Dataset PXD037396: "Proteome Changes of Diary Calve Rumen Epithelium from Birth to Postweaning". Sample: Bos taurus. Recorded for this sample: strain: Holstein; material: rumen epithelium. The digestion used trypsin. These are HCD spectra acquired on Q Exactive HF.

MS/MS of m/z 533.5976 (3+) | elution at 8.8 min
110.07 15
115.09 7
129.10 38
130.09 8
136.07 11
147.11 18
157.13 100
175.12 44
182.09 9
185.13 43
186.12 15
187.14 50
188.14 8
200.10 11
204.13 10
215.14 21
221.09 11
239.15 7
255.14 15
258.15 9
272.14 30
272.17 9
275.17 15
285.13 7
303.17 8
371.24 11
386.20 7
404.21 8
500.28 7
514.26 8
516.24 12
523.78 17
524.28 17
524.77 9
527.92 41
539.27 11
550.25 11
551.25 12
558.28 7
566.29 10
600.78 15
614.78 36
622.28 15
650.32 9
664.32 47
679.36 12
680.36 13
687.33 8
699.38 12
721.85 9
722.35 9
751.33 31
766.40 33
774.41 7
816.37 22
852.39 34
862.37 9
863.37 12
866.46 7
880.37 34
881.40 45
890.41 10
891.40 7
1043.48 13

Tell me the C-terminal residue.
Residue: arginine (R).

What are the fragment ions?
175.12: y1
272.17: y2
371.24: y3
186.12: y3++
500.28: y4
699.38: y6
1043.48: y9
721.85: y12++
272.14: b2
550.25: b9++
614.78: b10++
664.32: b11++
255.14: y2-NH3
539.27: b4-NH3
527.92: prec-NH3+++
722.35: y12++ isotope

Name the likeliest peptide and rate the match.
RDQRPSC(+57.02)AQEVPR (prob. 99%)

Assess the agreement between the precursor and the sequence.
That is an error of -2.1 ppm, since the calculated m/z is 533.5987.

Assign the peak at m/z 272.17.
The signal at m/z 272.17 corresponds to y2, namely the last 2 residues (PR), charge 1+.

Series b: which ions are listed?
b2, b9, b10 and b11.

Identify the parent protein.
Sequestosome 1 (SQSTM1, A0A3Q1LVE4), residues 107 to 119.